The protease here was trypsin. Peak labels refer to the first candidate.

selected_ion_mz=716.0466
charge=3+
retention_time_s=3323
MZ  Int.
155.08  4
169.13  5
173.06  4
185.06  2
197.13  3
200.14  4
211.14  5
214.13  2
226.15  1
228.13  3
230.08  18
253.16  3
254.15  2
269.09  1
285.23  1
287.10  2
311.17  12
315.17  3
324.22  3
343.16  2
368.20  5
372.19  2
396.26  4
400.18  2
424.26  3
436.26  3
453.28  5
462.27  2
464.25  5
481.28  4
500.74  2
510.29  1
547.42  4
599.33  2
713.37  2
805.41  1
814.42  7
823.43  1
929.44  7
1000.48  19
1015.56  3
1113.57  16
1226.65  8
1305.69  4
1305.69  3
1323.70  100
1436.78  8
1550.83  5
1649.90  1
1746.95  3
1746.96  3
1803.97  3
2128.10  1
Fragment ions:
- 155.08: GP internal
- 169.13: PV-CO internal
- 173.06: b2
- 197.13: PV internal
- 200.14: NI-CO internal
- 211.14: IP internal
- 228.13: NI internal
- 230.08: b3
- 311.17: PVN internal
- 315.17: a4
- 343.16: b4
- 372.19: a5
- 400.18: b5
- 424.26: PVNI internal
- 462.27: y4
- 500.74: y9 2+
- 510.29: PLIAD internal
- 599.33: y5
- 713.37: y6
- 814.42: y7
- 823.43: b9
- 929.44: y8
- 1000.48: y9
- 1015.56: b11-H2O
- 1113.57: y10
- 1226.65: y11
- 1305.69: y12-H2O
- 1323.70: y12
- 1436.78: y13
- 1550.83: y14
- 1649.90: y15
- 1746.95: y16
- 1803.97: y17
Assignment: DGGLGPVNIPLIADTNHSLSR, 99%
Mods: none; Monoisotopic mass: 2145.1178 Da; Precursor error: +0.1 ppm; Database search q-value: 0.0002; Measured neutral mass: 2145.118 Da